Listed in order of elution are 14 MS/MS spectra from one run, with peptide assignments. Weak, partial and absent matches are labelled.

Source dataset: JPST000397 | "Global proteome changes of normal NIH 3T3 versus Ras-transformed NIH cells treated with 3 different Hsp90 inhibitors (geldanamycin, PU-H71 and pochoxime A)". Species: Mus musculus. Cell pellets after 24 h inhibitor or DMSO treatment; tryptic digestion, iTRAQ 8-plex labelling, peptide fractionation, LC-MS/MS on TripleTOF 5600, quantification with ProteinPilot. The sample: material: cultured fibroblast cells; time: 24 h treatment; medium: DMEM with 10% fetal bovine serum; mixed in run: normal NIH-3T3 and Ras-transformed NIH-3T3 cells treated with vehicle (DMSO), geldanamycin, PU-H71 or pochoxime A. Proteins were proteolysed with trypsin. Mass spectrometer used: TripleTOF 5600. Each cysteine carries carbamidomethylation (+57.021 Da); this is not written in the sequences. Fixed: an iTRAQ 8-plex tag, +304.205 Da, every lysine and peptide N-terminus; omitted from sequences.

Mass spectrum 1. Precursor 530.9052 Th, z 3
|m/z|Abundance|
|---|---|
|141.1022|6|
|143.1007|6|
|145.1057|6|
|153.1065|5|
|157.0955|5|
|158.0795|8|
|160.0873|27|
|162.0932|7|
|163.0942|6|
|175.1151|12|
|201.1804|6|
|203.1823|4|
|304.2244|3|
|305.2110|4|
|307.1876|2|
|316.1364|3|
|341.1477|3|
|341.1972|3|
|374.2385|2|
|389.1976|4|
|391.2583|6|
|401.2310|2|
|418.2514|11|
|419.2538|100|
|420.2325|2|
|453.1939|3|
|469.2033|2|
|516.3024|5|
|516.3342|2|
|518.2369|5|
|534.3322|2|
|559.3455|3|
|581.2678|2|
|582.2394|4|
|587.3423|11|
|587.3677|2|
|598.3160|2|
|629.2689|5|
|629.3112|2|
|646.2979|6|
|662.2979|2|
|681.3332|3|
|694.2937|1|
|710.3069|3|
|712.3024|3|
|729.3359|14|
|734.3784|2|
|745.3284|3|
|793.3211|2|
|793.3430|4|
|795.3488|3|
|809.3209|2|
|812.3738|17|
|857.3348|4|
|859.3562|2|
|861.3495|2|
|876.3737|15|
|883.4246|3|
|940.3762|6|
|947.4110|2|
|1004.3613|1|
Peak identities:
453.19,y3
582.24,y4
710.31,y5
857.33,y6
419.25,b1
516.30,b2
734.38,b4
389.20,y3-CH4SO
518.24,y4-CH4SO
646.30,y5-CH4SO
391.26,a1
305.21,tag ion
Shortlist:
* NPSMM[+15.9949]QEM[+15.9949]MR (0.50)
* NPSMM[+15.9949]QEMM[+15.9949]R (0.45)
Too few site-determining ions to place the modification firmly.
From protein: Ubiquilin-3 (Ubqln3, Q8C5U9) | Protein positions: 226-235 | Observed mass: 1589.694 Da

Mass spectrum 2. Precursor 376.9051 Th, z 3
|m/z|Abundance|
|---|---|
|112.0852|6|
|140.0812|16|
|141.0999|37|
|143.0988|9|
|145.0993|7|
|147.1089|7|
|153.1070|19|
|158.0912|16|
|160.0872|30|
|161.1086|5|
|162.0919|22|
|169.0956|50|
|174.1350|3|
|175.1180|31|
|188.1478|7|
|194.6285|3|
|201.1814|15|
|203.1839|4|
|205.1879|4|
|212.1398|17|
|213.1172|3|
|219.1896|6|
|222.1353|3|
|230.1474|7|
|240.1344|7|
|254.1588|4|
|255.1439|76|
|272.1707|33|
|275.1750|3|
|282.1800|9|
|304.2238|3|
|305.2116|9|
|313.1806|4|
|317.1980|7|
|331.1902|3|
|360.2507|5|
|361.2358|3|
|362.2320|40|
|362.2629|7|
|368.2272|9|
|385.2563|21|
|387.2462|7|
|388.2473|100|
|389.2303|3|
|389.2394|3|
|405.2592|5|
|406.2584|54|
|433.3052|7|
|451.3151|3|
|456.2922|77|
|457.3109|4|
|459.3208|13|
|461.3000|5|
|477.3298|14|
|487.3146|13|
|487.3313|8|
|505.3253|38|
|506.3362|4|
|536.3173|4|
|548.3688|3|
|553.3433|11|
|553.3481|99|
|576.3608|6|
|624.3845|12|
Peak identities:
175.12,y1
272.17,y2
385.26,y3
456.29,y4
553.34,y5
624.38,y6
362.23,y7++
406.26,b1
505.33,b2
576.36,b3
158.09,y1-NH3
254.16,y2-H2O
255.14,y2-NH3
368.23,y3-NH3
536.32,y5-NH3
487.31,b2-H2O
477.33,a2
548.37,a3
141.10,internal AP-CO
169.10,internal AP
240.13,internal APA
282.18,internal PAL
112.09,immonium R-NH3
305.21,tag ion
Shortlist:
* TVAPALPR (0.99)
Modifications: only the fixed ones | Monoisotopic mass: 1127.6969 Da | Bond coverage: 7 of 7 | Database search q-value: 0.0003 | From protein: Endoplasmic reticulum junction formation protein lunapark (Lnpk, Q7TQ95) | Protein positions: 211-218 | Observed mass: 1127.693 Da | Residues whose order the peaks leave open: none

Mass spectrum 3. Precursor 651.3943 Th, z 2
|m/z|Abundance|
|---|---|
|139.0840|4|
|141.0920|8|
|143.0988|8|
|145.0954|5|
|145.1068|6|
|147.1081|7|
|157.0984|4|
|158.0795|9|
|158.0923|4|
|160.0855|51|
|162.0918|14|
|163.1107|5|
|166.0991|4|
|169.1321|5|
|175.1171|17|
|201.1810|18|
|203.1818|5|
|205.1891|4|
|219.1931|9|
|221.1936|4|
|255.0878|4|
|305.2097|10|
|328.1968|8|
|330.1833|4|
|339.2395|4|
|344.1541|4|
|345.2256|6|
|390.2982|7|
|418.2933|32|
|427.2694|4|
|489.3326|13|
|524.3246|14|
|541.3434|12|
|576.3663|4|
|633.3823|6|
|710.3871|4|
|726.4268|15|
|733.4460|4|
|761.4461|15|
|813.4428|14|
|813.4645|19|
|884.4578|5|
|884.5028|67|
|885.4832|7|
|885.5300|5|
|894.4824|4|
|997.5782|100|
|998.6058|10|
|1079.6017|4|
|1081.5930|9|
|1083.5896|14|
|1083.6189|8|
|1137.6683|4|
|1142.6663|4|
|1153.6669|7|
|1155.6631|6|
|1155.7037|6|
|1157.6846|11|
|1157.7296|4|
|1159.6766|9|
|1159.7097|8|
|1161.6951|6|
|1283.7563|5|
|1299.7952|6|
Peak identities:
175.12,y1
345.23,y3
541.34,y5
726.43,y7
813.46,y8
884.50,y9
418.29,b1
489.33,b2
576.37,b3
633.38,b4
761.45,b5
158.09,y1-NH3
328.20,y3-NH3
427.27,y4-NH3
524.32,y5-NH3
997.58,b8-NH3
390.30,a1
733.45,a5
157.10,internal VG
344.15,internal ASGQ
Shortlist:
* LASGQPVGLR (0.99)
Modifications: only the fixed ones | Monoisotopic mass: 1300.7770 Da | Bond coverage: 7 of 9 | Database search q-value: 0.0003 | From protein: Glutamine--tRNA ligase (Qars1, Q8BML9) | Protein positions: 630-639 | Observed mass: 1300.774 Da | Residues whose order the peaks leave open: P6-V7, G8-L9

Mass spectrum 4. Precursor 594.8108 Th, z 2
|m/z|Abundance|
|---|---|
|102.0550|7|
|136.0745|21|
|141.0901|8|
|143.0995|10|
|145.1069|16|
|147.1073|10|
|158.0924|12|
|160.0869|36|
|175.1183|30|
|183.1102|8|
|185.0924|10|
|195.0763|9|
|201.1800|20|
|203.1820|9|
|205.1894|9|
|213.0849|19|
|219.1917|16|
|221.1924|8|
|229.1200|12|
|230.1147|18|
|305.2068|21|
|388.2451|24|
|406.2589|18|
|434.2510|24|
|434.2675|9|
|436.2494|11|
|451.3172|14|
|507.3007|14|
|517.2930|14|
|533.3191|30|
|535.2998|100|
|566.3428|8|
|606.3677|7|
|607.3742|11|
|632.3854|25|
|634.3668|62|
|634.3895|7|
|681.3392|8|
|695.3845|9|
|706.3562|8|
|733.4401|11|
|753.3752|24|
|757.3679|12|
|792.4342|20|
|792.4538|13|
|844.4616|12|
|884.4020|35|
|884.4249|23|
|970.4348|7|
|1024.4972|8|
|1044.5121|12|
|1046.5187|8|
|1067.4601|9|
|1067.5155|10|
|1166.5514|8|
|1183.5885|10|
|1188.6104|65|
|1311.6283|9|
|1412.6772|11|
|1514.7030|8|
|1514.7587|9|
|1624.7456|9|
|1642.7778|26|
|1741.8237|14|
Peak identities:
175.12,y1
753.38,y7
436.25,b1
681.34,b4
158.09,y1-NH3
1188.61,precursor
Shortlist:
* MGGMVSFR (0.90)
Modifications: only the fixed ones | Monoisotopic mass: 1187.6098 Da | Bond coverage: 3 of 7 | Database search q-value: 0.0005 | From protein: Acetyl-CoA carboxylase 1 (Acaca, Q5SWU9) | Protein positions: 1232-1239 | Observed mass: 1187.607 Da | Residues whose order the peaks leave open: G2-M4, V5-F7

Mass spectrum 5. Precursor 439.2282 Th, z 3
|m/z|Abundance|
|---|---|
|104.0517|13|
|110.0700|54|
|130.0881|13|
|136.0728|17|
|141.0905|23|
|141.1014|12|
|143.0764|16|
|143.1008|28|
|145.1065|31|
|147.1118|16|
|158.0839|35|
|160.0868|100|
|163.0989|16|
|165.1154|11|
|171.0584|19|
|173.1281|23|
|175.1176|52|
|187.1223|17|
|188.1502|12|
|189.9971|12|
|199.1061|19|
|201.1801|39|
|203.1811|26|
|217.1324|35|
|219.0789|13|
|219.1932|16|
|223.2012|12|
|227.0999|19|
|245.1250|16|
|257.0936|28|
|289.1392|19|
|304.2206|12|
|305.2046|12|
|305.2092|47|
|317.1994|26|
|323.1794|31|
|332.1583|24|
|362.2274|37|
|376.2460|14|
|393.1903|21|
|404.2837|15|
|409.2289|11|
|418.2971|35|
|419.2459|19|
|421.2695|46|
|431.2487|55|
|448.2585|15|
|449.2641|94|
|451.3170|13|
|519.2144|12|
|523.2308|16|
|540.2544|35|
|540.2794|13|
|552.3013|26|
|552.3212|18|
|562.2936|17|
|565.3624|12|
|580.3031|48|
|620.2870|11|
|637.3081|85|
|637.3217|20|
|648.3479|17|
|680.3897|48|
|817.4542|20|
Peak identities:
175.12,y1
393.19,y3
540.25,y4
637.31,y5
362.23,b1
449.26,b2
580.30,b3
523.23,y4-NH3
620.29,y5-NH3
431.25,b2-H2O
562.29,b3-H2O
421.27,a2
552.30,a3
332.16,internal PFS
104.05,immonium M
305.21,tag ion
Shortlist:
* GSMVPFSMR (0.99)
Modifications: only the fixed ones | Monoisotopic mass: 1314.6731 Da | Bond coverage: 7 of 8 | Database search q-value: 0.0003 | From protein: Trafficking protein particle complex subunit 12 (Trappc12, Q8K2L8) | Protein positions: 535-543 | Observed mass: 1314.663 Da | Residues whose order the peaks leave open: S7-M8

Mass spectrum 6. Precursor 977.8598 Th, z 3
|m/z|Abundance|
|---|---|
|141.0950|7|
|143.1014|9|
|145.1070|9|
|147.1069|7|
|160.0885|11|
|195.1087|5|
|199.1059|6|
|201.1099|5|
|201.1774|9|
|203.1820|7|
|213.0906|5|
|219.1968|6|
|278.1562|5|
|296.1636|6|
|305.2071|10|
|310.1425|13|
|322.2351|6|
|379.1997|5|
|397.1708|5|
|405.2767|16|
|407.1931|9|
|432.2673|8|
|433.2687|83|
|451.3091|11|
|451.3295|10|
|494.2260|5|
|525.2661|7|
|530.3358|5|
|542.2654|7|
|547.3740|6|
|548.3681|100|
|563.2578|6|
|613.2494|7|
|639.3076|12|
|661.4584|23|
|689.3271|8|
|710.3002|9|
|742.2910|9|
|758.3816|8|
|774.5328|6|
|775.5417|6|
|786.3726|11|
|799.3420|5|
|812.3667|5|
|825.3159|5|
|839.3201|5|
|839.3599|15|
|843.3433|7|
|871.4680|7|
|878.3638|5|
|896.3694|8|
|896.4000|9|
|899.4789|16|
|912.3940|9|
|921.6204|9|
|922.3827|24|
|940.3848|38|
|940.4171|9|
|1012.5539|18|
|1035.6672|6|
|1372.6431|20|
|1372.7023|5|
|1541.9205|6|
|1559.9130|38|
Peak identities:
548.37,y2
661.46,y3
774.53,y4
921.62,y5
1035.67,y6
1559.91,y11
433.27,b1
1372.64,b10
1541.92,y11-H2O
405.28,a1
397.17,internal PPDS
407.19,internal PPPD
494.23,internal PPPDS
525.27,internal PPTTQ
613.25,internal PPDSSE
639.31,internal PPTTQN
689.33,internal PTTQNF
775.54,y4 iso1
Shortlist:
* QPPPDSSEETPPTTQNFIIPK (0.90)
Modifications: only the fixed ones | Monoisotopic mass: 2930.5487 Da | Bond coverage: 7 of 20 | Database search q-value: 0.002 | From protein: Serine/threonine-protein phosphatase 2A activator (Ptpa, P58389) | Protein positions: 7-27 | Observed mass: 2930.558 Da | Residues whose order the peaks leave open: P2-T10, P11-Q15, P20-K21

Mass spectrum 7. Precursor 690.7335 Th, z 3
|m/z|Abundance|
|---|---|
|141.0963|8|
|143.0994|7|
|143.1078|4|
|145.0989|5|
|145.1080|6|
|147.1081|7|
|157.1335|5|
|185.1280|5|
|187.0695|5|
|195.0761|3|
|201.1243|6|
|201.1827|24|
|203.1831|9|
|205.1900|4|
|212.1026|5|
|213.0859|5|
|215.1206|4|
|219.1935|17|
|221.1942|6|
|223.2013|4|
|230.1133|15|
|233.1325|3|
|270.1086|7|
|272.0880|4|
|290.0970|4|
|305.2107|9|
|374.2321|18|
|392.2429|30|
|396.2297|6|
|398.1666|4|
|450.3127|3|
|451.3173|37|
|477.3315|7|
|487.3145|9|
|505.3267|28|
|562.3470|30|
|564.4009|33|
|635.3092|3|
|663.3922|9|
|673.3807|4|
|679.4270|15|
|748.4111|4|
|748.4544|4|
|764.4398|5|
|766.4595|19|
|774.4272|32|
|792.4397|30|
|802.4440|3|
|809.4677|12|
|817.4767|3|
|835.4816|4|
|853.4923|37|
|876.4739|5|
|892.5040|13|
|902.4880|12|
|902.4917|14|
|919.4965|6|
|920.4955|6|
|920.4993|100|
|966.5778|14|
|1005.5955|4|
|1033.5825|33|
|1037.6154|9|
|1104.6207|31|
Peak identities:
451.32,y1
564.40,y2
679.43,y3
766.46,y4
853.49,y5
966.58,y6
1037.62,y7
392.24,b1
505.33,b2
562.35,b3
792.44,b5
920.50,b6
1033.58,b7
1104.62,b8
748.45,y4-H2O
835.48,y5-H2O
487.31,b2-H2O
673.38,b4-H2O
774.43,b5-H2O
902.49,b6-H2O
477.33,a2
764.44,a5
892.50,a6
157.13,internal LA-CO
185.13,internal LA
187.07,internal GE
201.12,internal LS
212.10,internal TQ-H2O
230.11,internal TQ
272.09,internal SSD-H2O
290.10,internal SSD
305.21,tag ion
Shortlist:
* SLGETQLALSSDLK (0.99)
Modifications: only the fixed ones | Monoisotopic mass: 2069.1830 Da | Bond coverage: 12 of 13 | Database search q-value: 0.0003 | From protein: Cytoskeleton-associated protein 4 (Ckap4, Q8BMK4) | Protein positions: 450-463 | Observed mass: 2069.179 Da | Residues whose order the peaks leave open: E4-T5

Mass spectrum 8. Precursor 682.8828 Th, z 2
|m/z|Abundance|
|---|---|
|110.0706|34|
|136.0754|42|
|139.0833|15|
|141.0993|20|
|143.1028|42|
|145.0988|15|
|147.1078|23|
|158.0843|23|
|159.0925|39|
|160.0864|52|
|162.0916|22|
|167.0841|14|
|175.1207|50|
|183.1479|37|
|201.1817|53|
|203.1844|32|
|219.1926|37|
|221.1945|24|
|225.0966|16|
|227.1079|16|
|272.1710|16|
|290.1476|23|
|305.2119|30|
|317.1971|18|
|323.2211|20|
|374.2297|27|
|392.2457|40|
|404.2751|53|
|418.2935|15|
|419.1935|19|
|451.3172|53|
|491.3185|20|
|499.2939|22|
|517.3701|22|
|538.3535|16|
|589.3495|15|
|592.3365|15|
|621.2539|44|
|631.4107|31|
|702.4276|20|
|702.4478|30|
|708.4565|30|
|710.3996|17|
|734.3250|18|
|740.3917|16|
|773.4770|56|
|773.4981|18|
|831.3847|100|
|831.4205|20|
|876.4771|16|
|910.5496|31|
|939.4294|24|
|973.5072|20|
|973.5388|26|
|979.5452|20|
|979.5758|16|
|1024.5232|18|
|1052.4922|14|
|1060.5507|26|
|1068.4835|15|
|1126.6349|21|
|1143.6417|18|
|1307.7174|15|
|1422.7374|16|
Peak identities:
175.12,y1
272.17,y2
589.35,y5
876.48,y7
973.54,y8
392.25,b1
159.09,immonium W
305.21,tag ion
Shortlist:
* SPTWFGIPR (0.90)
Modifications: only the fixed ones | Monoisotopic mass: 1363.7555 Da | Bond coverage: 5 of 8 | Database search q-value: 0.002 | From protein: General transcription factor II-I (Gtf2i, Q9ESZ8) | Protein positions: 620-628 | Observed mass: 1363.751 Da | Residues whose order the peaks leave open: T3-W4, F5-I7

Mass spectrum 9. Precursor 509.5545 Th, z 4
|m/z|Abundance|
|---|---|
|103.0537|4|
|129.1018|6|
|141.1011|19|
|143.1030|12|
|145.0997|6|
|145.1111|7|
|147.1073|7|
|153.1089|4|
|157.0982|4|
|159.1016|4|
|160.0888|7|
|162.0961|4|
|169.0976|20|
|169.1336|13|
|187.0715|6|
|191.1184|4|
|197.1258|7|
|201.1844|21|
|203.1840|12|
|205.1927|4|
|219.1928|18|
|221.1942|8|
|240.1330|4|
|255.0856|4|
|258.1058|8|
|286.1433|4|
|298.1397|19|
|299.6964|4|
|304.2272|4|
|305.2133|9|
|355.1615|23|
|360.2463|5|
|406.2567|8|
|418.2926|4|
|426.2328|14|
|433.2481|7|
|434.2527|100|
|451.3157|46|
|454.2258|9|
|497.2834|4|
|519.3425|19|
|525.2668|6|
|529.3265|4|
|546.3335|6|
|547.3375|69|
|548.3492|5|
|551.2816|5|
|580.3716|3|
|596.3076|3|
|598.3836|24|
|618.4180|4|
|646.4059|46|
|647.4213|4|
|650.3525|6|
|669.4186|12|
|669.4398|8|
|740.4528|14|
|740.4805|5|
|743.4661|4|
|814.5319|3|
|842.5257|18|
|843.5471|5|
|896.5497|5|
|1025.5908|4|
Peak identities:
451.32,y1
598.38,y2
299.70,y2++
669.42,y3
740.45,y4
896.55,y6
1025.59,y7
434.25,b1
547.34,b2
646.41,b3
743.47,b4
842.53,b5
580.37,y2-H2O
529.33,b2-H2O
406.26,a1
519.34,a2
618.42,a3
814.53,a5
129.10,internal GV-CO
141.10,internal PA-CO
157.10,internal GV
169.10,internal PA
169.13,internal VP-CO
187.07,internal EG
197.13,internal VP
258.11,internal AEG
298.14,internal PAE
355.16,internal PAEG
454.23,internal PAEGV
525.27,internal PAEGVA
551.28,internal PVPAEG
305.21,tag ion
Shortlist:
* EIVPVPAEGVAAFK (0.99)
Modifications: only the fixed ones | Monoisotopic mass: 2034.1975 Da | Bond coverage: 11 of 13 | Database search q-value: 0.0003 | From protein: E3 ubiquitin-protein ligase TRIM56 (Trim56, Q80VI1) | Protein positions: 61-74 | Observed mass: 2034.189 Da | Residues whose order the peaks leave open: P6-A7, G9-V10

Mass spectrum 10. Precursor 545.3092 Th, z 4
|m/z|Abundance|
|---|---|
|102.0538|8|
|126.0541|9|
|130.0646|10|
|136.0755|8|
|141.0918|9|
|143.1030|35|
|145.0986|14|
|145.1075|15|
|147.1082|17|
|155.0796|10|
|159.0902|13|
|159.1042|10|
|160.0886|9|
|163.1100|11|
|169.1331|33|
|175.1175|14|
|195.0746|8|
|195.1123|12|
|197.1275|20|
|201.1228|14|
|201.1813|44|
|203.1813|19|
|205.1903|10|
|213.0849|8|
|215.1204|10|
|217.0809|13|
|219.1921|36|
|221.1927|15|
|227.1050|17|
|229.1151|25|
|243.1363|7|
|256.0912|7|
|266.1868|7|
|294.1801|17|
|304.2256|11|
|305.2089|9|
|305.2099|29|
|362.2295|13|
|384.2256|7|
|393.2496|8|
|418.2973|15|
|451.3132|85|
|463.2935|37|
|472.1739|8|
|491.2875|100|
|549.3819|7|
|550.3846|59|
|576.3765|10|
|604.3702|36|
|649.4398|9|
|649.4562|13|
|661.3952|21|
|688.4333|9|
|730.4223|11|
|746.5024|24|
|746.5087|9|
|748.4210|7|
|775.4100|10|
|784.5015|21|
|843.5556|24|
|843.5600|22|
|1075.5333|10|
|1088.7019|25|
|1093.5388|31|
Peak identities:
451.31,y1
550.38,y2
649.46,y3
746.51,y4
843.56,y5
491.29,b1
604.37,b2
661.40,b3
748.42,b4
1093.54,b7
730.42,b4-H2O
1075.53,b7-H2O
463.29,a1
576.38,a2
294.18,internal PPV
393.25,internal PPVV
102.05,immonium E
159.09,immonium W
305.21,tag ion
Shortlist:
* WIGSETDLEPPVVK (0.99)
Modifications: only the fixed ones | Monoisotopic mass: 2177.2193 Da | Bond coverage: 10 of 13 | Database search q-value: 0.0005 | From protein: Protein phosphatase 1 regulatory subunit 12A (Ppp1r12a, Q9DBR7) | Protein positions: 17-30 | Observed mass: 2177.208 Da | Residues whose order the peaks leave open: E5-D7, L8-E9

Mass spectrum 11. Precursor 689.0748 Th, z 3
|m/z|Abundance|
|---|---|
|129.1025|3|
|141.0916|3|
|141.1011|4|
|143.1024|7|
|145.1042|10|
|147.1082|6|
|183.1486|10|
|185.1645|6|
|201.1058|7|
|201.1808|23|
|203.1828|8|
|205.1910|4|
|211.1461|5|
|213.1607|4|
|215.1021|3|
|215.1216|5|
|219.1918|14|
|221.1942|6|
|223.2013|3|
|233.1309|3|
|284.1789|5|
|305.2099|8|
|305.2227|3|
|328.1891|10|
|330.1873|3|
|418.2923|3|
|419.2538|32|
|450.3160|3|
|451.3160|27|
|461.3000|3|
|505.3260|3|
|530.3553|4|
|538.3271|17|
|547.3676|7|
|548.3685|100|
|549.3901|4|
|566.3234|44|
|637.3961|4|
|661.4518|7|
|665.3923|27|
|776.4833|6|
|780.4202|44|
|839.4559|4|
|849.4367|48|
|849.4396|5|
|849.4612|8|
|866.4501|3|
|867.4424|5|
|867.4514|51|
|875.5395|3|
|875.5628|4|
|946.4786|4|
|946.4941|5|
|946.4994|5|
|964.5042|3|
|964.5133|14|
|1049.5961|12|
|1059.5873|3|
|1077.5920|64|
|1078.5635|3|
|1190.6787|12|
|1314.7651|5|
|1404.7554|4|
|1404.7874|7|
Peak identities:
451.32,y1
548.37,y2
661.45,y3
776.48,y4
875.54,y5
419.25,b1
566.32,b2
665.39,b3
780.42,b4
867.45,b5
964.50,b6
1077.59,b7
1190.68,b8
1404.76,b10
849.44,b5-H2O
946.49,b6-H2O
1059.59,b7-H2O
538.33,a2
637.40,a3
839.46,a5
1049.60,a7
183.15,internal PI-CO
185.16,internal IV-CO
211.15,internal PI
213.16,internal IV
215.10,internal VD
328.19,internal IVD
305.21,tag ion
Shortlist:
* NFVDSPIIVDIPK (0.99)
Modifications: only the fixed ones | Monoisotopic mass: 2064.2081 Da | Bond coverage: 12 of 12 | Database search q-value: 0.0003 | From protein: Lysosomal acid glucosylceramidase (Gba1, P17439) | Protein positions: 414-426 | Observed mass: 2064.203 Da | Residues whose order the peaks leave open: none

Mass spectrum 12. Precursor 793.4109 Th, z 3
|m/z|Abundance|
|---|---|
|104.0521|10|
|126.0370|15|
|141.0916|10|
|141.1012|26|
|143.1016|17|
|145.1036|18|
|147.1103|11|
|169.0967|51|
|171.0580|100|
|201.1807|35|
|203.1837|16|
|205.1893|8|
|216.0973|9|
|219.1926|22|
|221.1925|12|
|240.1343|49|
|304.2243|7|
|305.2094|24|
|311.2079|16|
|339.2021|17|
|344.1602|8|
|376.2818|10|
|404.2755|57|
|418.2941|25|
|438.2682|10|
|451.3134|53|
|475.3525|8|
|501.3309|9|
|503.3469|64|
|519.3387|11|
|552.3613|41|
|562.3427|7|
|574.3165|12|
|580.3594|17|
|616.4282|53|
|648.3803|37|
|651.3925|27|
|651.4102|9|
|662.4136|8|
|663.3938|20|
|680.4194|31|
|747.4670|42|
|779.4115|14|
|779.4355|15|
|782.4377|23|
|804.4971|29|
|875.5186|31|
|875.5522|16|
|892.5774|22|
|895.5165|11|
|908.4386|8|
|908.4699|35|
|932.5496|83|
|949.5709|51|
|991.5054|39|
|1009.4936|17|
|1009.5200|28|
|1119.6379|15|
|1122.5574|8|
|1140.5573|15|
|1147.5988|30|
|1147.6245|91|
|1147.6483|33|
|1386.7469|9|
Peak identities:
451.31,y1
580.36,y2
651.39,y3
782.44,y4
895.52,y5
418.29,b1
519.34,b2
648.38,b3
779.44,b4
908.47,b5
1009.52,b6
1140.56,b7
562.34,y2-H2O
501.33,b2-H2O
991.51,b6-H2O
1122.56,b7-H2O
104.05,immonium M
305.21,tag ion
Shortlist:
* LTEMETMQSQLMAEK (0.99)
Modifications: only the fixed ones | Monoisotopic mass: 2377.2153 Da | Bond coverage: 12 of 14 | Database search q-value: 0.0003 | From protein: Myosin-9 (Myh9, Q8VDD5) | Protein positions: 868-882 | Observed mass: 2377.211 Da | Residues whose order the peaks leave open: Q8-Q10

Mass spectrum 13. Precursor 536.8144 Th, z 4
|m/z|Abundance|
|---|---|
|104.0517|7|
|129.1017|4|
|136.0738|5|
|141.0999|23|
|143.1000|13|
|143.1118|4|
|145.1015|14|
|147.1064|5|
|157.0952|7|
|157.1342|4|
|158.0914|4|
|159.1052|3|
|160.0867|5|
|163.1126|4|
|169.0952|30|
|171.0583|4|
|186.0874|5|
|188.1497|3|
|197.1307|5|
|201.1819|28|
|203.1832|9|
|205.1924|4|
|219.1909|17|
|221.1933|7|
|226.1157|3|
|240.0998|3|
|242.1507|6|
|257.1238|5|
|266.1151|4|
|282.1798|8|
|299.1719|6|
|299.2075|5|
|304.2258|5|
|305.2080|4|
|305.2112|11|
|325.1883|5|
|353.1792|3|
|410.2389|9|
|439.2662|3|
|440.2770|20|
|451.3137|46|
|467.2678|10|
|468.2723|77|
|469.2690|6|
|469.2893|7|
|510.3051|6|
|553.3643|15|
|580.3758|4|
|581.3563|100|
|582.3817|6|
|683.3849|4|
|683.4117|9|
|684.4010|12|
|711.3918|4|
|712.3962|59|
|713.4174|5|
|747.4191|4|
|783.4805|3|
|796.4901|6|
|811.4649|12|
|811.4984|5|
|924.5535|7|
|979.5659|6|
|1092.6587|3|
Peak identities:
451.31,y1
683.41,y3
796.49,y4
924.55,y6
468.27,b1
581.36,b2
712.40,b3
811.46,b4
979.57,b6
1092.66,b7
440.28,a1
553.36,a2
684.40,a3
158.09,internal QG-CO
169.10,internal PA
186.09,internal QG
242.15,internal LQ
257.12,internal QGA
282.18,internal PAL
299.17,internal LQG
410.24,internal PALQ
104.05,immonium M
136.07,immonium Y
305.21,tag ion
Shortlist:
* YLMVPALQGALTMK (0.99)
Modifications: only the fixed ones | Monoisotopic mass: 2143.2359 Da | Bond coverage: 10 of 13 | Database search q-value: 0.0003 | From protein: Immunoglobulin-binding protein 1 (Igbp1, Q61249) | Protein positions: 79-92 | Observed mass: 2143.228 Da | Residues whose order the peaks leave open: P5-A6, G9-A10, T12-M13

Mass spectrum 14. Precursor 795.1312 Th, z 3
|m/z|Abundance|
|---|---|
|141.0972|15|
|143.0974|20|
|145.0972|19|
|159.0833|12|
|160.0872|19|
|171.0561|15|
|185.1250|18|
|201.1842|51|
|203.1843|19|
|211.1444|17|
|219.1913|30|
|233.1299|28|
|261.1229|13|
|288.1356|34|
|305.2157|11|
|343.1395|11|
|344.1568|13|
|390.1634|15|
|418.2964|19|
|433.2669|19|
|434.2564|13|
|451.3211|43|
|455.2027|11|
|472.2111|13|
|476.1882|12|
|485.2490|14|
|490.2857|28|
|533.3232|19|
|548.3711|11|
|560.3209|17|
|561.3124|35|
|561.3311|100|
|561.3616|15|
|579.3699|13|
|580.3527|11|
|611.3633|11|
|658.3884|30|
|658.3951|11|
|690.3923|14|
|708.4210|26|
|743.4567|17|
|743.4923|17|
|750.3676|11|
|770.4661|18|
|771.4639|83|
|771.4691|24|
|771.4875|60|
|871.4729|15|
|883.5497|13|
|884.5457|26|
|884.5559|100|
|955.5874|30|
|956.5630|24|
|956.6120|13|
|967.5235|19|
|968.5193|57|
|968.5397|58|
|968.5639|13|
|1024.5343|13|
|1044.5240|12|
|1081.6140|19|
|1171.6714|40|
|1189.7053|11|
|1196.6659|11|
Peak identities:
451.32,y1
579.37,y2
708.42,y3
871.47,y4
968.54,y5
1081.61,y6
433.27,b1
490.29,b2
561.33,b3
658.39,b4
771.47,b5
884.55,b6
955.59,b7
1189.71,b9
1171.67,b9-H2O
390.16,internal PYE
305.22,tag ion
Shortlist:
* QGAPLIAFSLLPYEQK (0.99)
Modifications: only the fixed ones | Monoisotopic mass: 2382.3772 Da | Bond coverage: 14 of 15 | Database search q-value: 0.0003 | From protein: Pre-rRNA-processing protein TSR1 homolog (Tsr1, Q5SWD9) | Protein positions: 574-589 | Observed mass: 2382.372 Da | Residues whose order the peaks leave open: F8-S9